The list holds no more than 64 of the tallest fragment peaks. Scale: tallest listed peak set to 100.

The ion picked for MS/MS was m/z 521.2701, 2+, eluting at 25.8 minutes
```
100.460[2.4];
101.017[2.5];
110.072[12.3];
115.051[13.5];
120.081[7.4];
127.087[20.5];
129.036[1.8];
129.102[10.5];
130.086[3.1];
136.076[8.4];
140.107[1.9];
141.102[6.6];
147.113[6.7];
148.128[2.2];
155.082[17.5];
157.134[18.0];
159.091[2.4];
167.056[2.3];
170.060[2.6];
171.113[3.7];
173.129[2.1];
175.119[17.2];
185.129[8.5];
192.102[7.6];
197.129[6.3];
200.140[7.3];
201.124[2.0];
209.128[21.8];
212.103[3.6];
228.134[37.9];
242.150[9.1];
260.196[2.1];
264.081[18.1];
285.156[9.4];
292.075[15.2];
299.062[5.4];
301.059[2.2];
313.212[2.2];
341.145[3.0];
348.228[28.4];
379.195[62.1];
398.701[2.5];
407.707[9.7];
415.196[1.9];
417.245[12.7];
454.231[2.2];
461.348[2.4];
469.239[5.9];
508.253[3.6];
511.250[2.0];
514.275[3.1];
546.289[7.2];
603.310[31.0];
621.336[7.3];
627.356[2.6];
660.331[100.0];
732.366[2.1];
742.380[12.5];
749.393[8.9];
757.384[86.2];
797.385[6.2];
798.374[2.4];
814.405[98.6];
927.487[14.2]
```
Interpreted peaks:
175.119 y_1 +R
417.245 y_3 +LE
546.289 y_4 +E
603.310 y_5 +G
660.331 y_6 +G
757.384 y_7 +P
379.195 y_7^2
814.405 y_8 +G
407.707 y_8^2
927.487 y_9 +L
115.051 b_1 +[Carbamyl]-A
228.134 b_2 +L
285.156 b_3 +G
797.385 y_8-NH3
398.701 y_8-H2O^2
200.140 a_2
127.087 internal GP-CO
155.082 internal GP
171.113 internal LG
212.103 internal GPG
341.145 internal PGGE
454.231 internal PGGEL
Top hit: [Carbamyl]-ALGPGGELER, 85%
Modifications: carbamylation on the N-terminus | Formula: C43H72N14O16 | Theoretical neutral mass: 1040.5251 Da | Mass error: +0.6 ppm | Explained intensity: 67% | Backbone bonds with an ion: 8 of 9 | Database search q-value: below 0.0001

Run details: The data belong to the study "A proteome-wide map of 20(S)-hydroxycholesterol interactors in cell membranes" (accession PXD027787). Organism of origin: Mus musculus. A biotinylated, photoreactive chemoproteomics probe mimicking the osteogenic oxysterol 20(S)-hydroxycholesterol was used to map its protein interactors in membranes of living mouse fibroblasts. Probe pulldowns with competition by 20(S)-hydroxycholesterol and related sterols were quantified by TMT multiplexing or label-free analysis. The sample: strain: NIH3T3; material: cell lysate; extract: biotinylated 20(S)-hydroxycholesterol probe pulldown. Digestion of the proteins employed trypsin. The experiment used HCD for fragmentation.